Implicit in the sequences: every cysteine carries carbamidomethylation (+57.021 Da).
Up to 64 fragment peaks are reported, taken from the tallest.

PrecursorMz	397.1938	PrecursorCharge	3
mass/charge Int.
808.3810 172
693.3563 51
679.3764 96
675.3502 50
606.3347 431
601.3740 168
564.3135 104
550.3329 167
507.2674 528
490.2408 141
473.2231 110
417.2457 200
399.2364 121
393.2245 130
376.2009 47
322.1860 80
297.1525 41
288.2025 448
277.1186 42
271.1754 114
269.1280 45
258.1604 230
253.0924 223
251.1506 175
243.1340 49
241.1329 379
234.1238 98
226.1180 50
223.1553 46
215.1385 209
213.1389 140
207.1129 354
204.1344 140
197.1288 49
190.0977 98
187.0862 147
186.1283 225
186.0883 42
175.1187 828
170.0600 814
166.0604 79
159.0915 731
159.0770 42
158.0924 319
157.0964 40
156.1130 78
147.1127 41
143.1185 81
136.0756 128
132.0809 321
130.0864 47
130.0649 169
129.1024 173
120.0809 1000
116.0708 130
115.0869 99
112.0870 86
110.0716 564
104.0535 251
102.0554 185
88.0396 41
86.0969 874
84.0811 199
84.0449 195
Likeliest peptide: MLHDEFEIR
Confidence in the match: very strong, 99%
Calculated monoisotopic mass: 1188.5597 Da
Explained intensity: 42%
Protein: Cation diffusion facilitator family transporter (HYPDE_27858, N0B9N5)
Order not shown by the fragments: M1-L2
Fragment ions:
84.0449  imm. E-H2O
86.0969  imm. L/I
88.0396  imm. D
102.0554  imm. E
104.0535  imm. M
110.0716  imm. H
112.0870  imm. R-NH3
120.0809  imm. F
158.0924  y1-NH3+
175.1187  y1+
271.1754  y2-NH3+
288.2025  y2+
399.2364  y3-H2O+
417.2457  y3+
473.2231  y7++
564.3135  y4+
675.3502  y5-H2O+
693.3563  y5+
808.3810  y6+

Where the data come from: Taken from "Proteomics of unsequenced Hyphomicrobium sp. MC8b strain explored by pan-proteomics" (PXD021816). Origin (species): Hyphomicrobium sp. MC8b. Sample details: strain: MC8b; material: cells; medium: mineral minimal medium; time: exponential phase; genome: PRJEB40967. Cleavage enzyme: trypsin. Analysis was carried out on Q Exactive HF.